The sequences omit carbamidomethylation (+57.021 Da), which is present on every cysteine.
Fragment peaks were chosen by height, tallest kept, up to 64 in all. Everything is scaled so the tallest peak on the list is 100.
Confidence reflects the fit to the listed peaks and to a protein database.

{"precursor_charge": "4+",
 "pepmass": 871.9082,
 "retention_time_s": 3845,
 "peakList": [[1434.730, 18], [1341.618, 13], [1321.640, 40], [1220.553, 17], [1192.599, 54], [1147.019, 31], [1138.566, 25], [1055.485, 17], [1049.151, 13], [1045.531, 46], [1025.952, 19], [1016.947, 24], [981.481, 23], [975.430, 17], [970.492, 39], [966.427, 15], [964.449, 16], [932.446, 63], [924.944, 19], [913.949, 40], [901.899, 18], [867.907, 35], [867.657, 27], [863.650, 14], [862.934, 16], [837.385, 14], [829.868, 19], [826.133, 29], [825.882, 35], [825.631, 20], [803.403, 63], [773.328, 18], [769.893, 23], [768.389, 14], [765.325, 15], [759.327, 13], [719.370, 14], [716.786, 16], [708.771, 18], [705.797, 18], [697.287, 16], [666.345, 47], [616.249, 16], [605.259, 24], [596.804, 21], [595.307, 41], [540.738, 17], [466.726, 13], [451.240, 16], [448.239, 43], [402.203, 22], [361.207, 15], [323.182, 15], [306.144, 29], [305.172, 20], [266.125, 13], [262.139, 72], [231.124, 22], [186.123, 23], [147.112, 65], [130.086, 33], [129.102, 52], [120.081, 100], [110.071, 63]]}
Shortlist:
#1 GKHQQEEENEGGSILSGFTLEFLEHAFSVDK + a sodium ion in place of a proton (+21.982 Da) (site open) (0.90)
Protein: Glycinin G1 (GY1, P04776)
Position in protein: 207-237
Taxon: Glycine max
Precursor neutral mass: 3483.604 Da
Peak labels: Imm-H 110.07 | Imm-F 120.08 | y1-18 129.10 | y1-17 130.09 | y1 147.11 | b2 186.12 | y2 262.14 | HQ internal 266.13 | b3-18 305.17 | GFT internal 306.14 | b3 323.18 | y3 361.21 | y7(2+) 402.20 | y4 448.24 | b4 451.24 | y8(2+) 466.73 | b9(2+) 540.74 | y5 595.31 | y10(2+) 596.80 | b10(2+) 616.25 | y6 666.35 | b13(2+) 716.79 | y13(2+) 768.39 | b14(2+) 773.33 | y7 803.40 | y29(4+) 825.63 | y29(4+) M+1 825.88 | y29(4+) M+2 826.13 | b15(2+) 829.87 | b7 837.39 | parent-17(4+) 867.66 | parent-17(4+) M+1 867.91 | b17(2+) 901.90 | y16(2+) 913.95 | y8 932.45 | b8 966.43 | y17(2+) 970.49 | b18(2+) 975.43 | b19-18(2+) 1016.95 | b19(2+) 1025.95 | y9 1045.53 | b21(2+) 1147.02 | y10 1192.60 | b22(2+) 1220.55 | y11 1321.64 | b24(2+) 1341.62 | y12 1434.73

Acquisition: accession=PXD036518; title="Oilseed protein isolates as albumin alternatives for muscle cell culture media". Conditions of this sample: organism: Glycine max; material: soybean protein isolate; extract: alkaline extraction, acid precipitation, soluble at pH 7.2, ultrafiltration 3 kDa. Digestion protease: trypsin. Mass spectrometer Orbitrap Exploris 480, fragmentation HCD.